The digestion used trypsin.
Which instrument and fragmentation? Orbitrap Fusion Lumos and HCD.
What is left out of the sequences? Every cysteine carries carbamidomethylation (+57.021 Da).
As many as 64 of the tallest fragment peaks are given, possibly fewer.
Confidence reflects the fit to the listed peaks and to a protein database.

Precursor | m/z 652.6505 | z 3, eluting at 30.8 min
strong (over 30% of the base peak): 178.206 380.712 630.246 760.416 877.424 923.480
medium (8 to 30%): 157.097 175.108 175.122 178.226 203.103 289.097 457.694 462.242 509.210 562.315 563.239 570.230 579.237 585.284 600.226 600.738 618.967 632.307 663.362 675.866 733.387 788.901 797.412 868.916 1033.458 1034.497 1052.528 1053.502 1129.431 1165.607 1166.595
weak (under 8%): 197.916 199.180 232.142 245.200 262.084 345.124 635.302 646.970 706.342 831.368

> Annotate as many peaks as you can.
a(2)+ 175.108, y(1)+ 175.122, b(2)+ 203.103, int TC 262.084, int CQ 289.097, b(3)-H2O+ 345.124, y(6)++ 380.712, y(7)++ 462.242, y(4)+ 562.315, y(14)+++ 585.284, y(15)+++ 618.967, precursor-NH3+++ 646.970, y(5)+ 663.362, y(11)++ 675.866, y(12)++ 733.387, y(6)+ 760.416, y(13)-NH3++ 788.901, y(13)++ 797.412, y(14)-NH3++ 868.916, y(14)++ 877.424, y(7)+ 923.480, b(9)+ 1033.458, y(8)+ 1052.528, y(9)+ 1165.607

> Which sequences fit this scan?
TTCQDGKLEYPTCVKR
Chance of being right: 99%